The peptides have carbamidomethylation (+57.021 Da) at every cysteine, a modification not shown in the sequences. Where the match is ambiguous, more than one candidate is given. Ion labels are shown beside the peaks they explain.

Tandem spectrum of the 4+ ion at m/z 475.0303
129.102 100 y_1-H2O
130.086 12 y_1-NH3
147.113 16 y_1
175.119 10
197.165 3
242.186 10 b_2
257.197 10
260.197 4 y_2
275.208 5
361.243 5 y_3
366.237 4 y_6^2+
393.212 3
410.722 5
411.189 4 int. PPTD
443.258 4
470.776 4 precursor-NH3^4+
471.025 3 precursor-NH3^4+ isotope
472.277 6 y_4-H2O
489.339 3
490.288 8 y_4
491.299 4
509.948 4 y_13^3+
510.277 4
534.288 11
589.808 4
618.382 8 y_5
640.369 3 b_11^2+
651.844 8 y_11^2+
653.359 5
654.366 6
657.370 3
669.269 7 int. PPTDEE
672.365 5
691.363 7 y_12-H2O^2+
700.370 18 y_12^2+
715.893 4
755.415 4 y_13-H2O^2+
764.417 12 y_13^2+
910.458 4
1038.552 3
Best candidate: KLKKPPTDEELKETIK - 0.99
Elemental formula: C85H149N21O27
Monoisotopic mass: 1896.0932 Da
Error: -0.6 ppm
Cleavages seen: 10 of 15

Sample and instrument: The sample was obtained from Homo sapiens. Sample details: clinical group: histologically normal; time: fetal; material: ovary; extract: basic reversed-phase peptide fractionation; method: basic reversed-phase fractionation, LTQ Orbitrap Elite; fraction: 16. Digestion protease: trypsin. The method of fragmentation was HCD.